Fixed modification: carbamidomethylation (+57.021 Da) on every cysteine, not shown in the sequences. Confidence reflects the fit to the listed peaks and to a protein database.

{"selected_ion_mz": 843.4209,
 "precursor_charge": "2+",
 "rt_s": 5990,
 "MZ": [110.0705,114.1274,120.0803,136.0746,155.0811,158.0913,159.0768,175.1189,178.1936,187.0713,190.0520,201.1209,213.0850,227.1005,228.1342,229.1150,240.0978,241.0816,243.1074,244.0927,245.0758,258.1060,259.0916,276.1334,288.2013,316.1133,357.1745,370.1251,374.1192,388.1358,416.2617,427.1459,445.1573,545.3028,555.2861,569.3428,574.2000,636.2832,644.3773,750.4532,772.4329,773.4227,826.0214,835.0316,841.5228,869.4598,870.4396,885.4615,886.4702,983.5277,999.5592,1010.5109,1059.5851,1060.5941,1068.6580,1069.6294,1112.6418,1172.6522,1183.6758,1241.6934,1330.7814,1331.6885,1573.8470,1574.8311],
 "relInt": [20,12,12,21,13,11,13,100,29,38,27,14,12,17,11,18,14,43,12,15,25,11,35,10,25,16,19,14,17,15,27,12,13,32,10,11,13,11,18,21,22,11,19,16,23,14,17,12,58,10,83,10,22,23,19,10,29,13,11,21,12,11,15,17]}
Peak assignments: 175.1189 is y1 +R; 288.2013 is y2 +L; 416.2617 is y3 +Q; 545.3028 is y4 +E; 644.3773 is y5 +V; 772.4329 is y6 +Q; 886.4702 is y7 +N; 999.5592 is y8 +L; 1112.6418 is y9 +I; 1241.6934 is y10 +E; 187.0713 is b2 +AD; 316.1133 is b3 +E; 445.1573 is b4 +E; 574.2000 is b5 +E; 158.0913 is y1-NH3; 427.1459 is b4-H2O; 159.0768 is a2; 228.1342 is LN internal; 240.0978 is EQ-H2O internal; 241.0816 is EE-H2O internal; 243.1074 is NQ internal; 245.0758 is DE internal; 258.1060 is EQ internal; 259.0916 is EE internal; 357.1745 is QVE internal; 370.1251 is EEE-H2O internal; 374.1192 is DEE internal; 388.1358 is EEE internal
ID: ADEEEILNQVEQLR
Match probability: 99%
PTMs: none | Chemical formula: C70H116N20O28 | Theoretical neutral mass: 1684.8268 Da | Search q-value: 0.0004 | Protein match: Telomerase-binding protein EST1A (Smg6, P61406) | Residues: 162-175 | Species: Mus musculus

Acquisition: The biological source of the sample is Mus musculus. Protease: trypsin. Acquisition details: instrument LTQ Orbitrap, fragmentation HCD.